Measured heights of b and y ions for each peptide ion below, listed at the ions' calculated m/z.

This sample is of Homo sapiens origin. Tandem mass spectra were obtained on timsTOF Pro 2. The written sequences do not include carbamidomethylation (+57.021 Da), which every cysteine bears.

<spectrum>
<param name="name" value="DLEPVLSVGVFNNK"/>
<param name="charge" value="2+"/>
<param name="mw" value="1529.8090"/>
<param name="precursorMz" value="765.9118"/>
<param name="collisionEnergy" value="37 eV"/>
<mz_array>229.118 261.156 358.161 375.199 522.267 554.282 621.336 667.366 678.357 754.398 777.425 864.457 977.541 1156.625 1173.663 1302.705</mz_array>
<intensity_array>100 11 24 12 55 52 61 15 61 11 33 54 49 11 46 22</intensity_array>
<ann>"b2" "y2" "b3" "y3" "y4" "b5" "y5" "b6" "y6" "b7" "y7" "y8" "y9" "b11" "y11" "y12"</ann>
</spectrum>

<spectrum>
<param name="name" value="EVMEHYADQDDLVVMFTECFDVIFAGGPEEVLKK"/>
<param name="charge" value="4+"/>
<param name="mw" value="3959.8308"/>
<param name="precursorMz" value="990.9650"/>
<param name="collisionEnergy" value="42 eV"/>
<mz_array>388.292 478.774 616.403 644.369 667.254 723.796 773.330 789.324 822.864 860.361 899.520 956.541 969.487 1020.011 1027.578 1093.546 1103.446 1159.066 1174.647 1208.600 1218.473 1287.731 1314.676 1333.500 1372.190 1446.584 1501.826 1545.653 1644.721</mz_array>
<intensity_array>37 42 10 75 100 95 24 11 35 12 41 23 49 59 31 43 21 90 11 41 39 13 57 28 23 28 11 23 73</intensity_array>
<ann>"y3" "y9++" "y5" "y12++" "b11++" "b12++" "b13++" "b6" "b14++" "b7" "y8" "y9" "y17++" "y18++" "y10" "y19++" "b9" "y20++" "y11" "y21++" "b10" "y12" "y23++" "b11" "y24++" "b12" "y14" "b13" "b14"</ann>
</spectrum>

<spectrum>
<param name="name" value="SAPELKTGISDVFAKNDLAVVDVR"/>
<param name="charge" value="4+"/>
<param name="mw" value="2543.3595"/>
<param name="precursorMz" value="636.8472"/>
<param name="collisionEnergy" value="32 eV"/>
<mz_array>274.187 389.214 488.283 498.256 564.822 587.351 600.341 626.351 658.388 673.354 673.875 723.409 771.472 784.420 880.981 886.499 887.455 909.491 984.536 1000.542 1199.674</mz_array>
<intensity_array>100 41 40 16 46 68 19 7 39 33 45 8 42 34 42 30 10 31 25 28 35</intensity_array>
<ann>"y2" "y3" "y4" "b5" "y10++" "y5" "y11++" "b6" "y6" "b13++" "y12++" "y13++" "y7" "b8" "y16++" "y8" "b17++" "y17++" "b10" "y9" "y11"</ann>
</spectrum>

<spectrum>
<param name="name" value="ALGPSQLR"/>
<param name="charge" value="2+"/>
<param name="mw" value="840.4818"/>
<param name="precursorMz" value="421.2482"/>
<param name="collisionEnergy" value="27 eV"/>
<mz_array>288.203 503.294 600.346 657.368 770.452</mz_array>
<intensity_array>29 75 53 100 4</intensity_array>
<ann>"y2" "y4" "y5" "y6" "y7"</ann>
</spectrum>

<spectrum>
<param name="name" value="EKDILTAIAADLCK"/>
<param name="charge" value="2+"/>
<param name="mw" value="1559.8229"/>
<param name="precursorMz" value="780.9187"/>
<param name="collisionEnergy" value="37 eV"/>
<mz_array>258.145 307.143 373.172 420.228 486.256 535.254 599.340 606.292 677.329 700.388 790.413 861.450 884.509 962.498 1026.583 1075.582 1303.693</mz_array>
<intensity_array>74 16 58 70 33 80 52 38 17 100 22 35 38 59 41 14 16</intensity_array>
<ann>"b2" "y2" "b3" "y3" "b4" "y4" "b5" "y5" "y6" "b6" "y7" "y8" "b8" "y9" "b10" "y10" "y12"</ann>
</spectrum>

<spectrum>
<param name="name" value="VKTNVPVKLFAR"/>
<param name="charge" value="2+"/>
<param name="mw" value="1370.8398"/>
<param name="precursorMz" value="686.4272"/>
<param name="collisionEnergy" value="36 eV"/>
<mz_array>228.171 329.218 393.224 443.261 506.309 542.330 634.404 733.472 738.451 830.525 866.546 929.593 1043.636 1126.698 1144.684 1197.735</mz_array>
<intensity_array>11 13 31 79 13 65 18 11 18 100 14 39 13 23 39 12</intensity_array>
<ann>"b2" "b3" "y3" "b4" "y4" "b5" "y5" "y6" "b7" "y7" "b8" "y8" "y9" "b10" "y10" "b11"</ann>
</spectrum>

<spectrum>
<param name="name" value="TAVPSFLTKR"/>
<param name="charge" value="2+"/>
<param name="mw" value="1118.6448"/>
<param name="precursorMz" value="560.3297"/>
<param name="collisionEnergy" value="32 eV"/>
<mz_array>173.092 272.160 303.214 404.262 517.346 664.414 751.446 817.445 848.499 947.567 1018.604</mz_array>
<intensity_array>8 47 36 28 20 18 77 8 100 8 17</intensity_array>
<ann>"b2" "b3" "y2" "y3" "y4" "y5" "y6" "b8" "y7" "y8" "y9"</ann>
</spectrum>

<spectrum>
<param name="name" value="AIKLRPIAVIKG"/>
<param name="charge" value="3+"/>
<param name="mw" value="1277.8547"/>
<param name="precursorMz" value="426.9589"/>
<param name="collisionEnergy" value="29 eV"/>
<mz_array>204.134 416.287 432.295 483.827 547.874 582.409 600.408 679.461 792.545 863.583 962.651</mz_array>
<intensity_array>83 21 35 54 17 100 43 43 17 94 21</intensity_array>
<ann>"y2" "y4" "b8++" "y9++" "y10++" "b5" "y6" "b6" "b7" "b8" "b9"</ann>
</spectrum>

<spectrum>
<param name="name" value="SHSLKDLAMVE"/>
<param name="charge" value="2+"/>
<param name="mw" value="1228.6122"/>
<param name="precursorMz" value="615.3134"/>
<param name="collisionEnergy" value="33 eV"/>
<mz_array>225.098 247.129 312.130 425.214 668.336 781.420 852.457 983.498 1005.529</mz_array>
<intensity_array>100 70 17 36 77 62 46 48 14</intensity_array>
<ann>"b2" "y2" "b3" "b4" "b6" "b7" "b8" "b9" "y9"</ann>
</spectrum>

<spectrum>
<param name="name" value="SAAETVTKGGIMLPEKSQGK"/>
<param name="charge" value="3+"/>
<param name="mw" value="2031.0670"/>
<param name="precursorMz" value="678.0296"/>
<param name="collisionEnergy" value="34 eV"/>
<mz_array>230.114 332.193 387.211 419.225 443.753 460.204 509.273 547.320 559.272 622.837 660.320 676.362 678.863 686.884 737.408 773.415 786.943 837.466 845.436 886.499 901.988 902.458 937.506 1015.542 1017.540 1146.582 1187.645 1244.667 1259.666</mz_array>
<intensity_array>34 51 83 35 28 15 38 39 66 35 55 39 66 14 55 100 68 41 41 34 31 44 75 59 61 49 45 14 15</intensity_array>
<ann>"b3" "y3" "y7++" "y4" "y8++" "b5" "y9++" "y5" "b6" "y12++" "b7" "y6" "b14++" "y13++" "y14++" "y7" "y15++" "y16++" "b9" "y8" "y17++" "b10" "y18++" "b11" "y9" "b12" "y11" "y12" "b13"</ann>
</spectrum>

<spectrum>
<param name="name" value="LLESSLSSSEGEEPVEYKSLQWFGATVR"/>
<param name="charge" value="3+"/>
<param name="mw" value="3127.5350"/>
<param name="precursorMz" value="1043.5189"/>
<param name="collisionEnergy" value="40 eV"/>
<mz_array>227.175 356.218 443.250 503.294 530.282 643.366 646.859 650.362 730.398 817.430 836.441 890.973 904.462 964.500 1020.015 1048.526 1077.584 1090.526 1113.047 1156.563 1200.079 1240.097 1243.595 1300.137 1313.632 1343.653 1387.169 1451.691 1508.233 1544.733</mz_array>
<intensity_array>50 60 49 15 63 49 59 90 15 71 74 100 72 63 16 66 18 15 16 40 82 62 68 78 62 71 24 69 66 29</intensity_array>
<ann>"b2" "b3" "b4" "y5" "b5" "b6" "y11++" "y6" "b7" "b8" "y7" "y15++" "b9" "y8" "y17++" "y18++" "y9" "b11" "y19++" "y20++" "y21++" "b22++" "y22++" "y23++" "b23++" "y24++" "y25++" "y26++" "y27++" "b15"</ann>
</spectrum>